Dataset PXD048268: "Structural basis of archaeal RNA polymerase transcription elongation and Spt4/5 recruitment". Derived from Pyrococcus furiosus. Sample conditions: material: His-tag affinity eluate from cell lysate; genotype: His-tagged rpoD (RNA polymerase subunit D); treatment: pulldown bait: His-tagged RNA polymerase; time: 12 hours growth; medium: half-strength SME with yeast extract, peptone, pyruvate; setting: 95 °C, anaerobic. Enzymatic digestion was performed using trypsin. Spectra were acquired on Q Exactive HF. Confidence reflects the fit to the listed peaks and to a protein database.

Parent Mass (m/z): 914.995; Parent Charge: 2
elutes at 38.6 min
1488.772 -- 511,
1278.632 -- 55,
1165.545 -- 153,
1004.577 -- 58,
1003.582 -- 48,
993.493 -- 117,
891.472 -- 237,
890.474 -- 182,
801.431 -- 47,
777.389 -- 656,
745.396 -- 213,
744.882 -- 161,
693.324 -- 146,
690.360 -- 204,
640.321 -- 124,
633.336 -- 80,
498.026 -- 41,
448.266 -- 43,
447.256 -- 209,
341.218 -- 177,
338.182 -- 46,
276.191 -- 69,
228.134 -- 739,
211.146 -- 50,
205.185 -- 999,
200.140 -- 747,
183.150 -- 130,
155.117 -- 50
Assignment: NIIPILGDATKPEEYR (prob. 0.90)
Modifications: none
Theoretical neutral mass: 1827.9731 Da
Explained intensity: 49%
Source protein: Fibrillarin-like rRNA/tRNA 2'-O-methyltransferase (flpA, Q8U4M2)
Protein positions: 123-138
Species: Pyrococcus furiosus
Measured neutral mass: 1827.975 Da
Order not fixed by the main ion series: N1-I2, P4-I5, G7-D8, A9-K11, P12-E14, Y15-R16
Peak identities: 338.182 y2, 693.324 y5, 993.493 y8, 1165.545 y10, 1278.632 y11, 1488.772 y13, 744.882 y13++, 801.431 y14++, 228.134 b2, 341.218 b3, 200.140 a2, 183.150 internal IP-CO, 211.146 internal IP